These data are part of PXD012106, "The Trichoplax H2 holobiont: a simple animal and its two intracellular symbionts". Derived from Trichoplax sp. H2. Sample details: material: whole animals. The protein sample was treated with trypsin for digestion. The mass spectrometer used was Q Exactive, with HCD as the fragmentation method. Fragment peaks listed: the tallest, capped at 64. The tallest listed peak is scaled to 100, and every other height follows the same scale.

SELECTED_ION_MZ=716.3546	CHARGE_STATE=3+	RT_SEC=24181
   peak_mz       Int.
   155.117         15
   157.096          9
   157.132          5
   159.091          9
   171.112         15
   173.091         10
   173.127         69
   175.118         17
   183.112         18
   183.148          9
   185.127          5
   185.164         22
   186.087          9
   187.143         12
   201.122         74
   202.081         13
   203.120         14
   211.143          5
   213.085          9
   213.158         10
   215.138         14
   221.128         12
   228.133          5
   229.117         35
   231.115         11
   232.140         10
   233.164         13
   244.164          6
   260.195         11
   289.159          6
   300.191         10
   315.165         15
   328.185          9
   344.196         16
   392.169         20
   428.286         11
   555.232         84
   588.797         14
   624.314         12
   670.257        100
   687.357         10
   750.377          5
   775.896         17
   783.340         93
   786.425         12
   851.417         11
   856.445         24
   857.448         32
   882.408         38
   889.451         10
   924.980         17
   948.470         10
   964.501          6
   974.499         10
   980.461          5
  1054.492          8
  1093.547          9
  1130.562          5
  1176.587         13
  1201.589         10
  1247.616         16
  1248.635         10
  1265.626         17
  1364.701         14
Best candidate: LDVDGLHTLETAVIDYC[Carbamidomethyl]GR
Probability: 99%
Elemental formula: C92H147N25O32S
Peak assignments: 171.112 [int GL], 173.091 [int TA], 175.118 [y1], 185.164 [int VI-CO], 187.143 [int TL-CO], 201.122 [a2], 213.158 [int VI], 215.138 [int TL], 229.117 [b2], 232.140 [y2], 300.191 [a3], 328.185 [b3], 392.169 [y3], 555.232 [y4], 588.797 [b11-H2O²⁺], 624.314 [b12-H2O²⁺], 670.257 [y5], 750.377 [b7], 783.340 [y6], 851.417 [b8], 882.408 [y7], 964.501 [b9], 1054.492 [y9], 1093.547 [b10], 1176.587 [b11-H2O], 1247.616 [b12-H2O], 1265.626 [b12], 1364.701 [b13]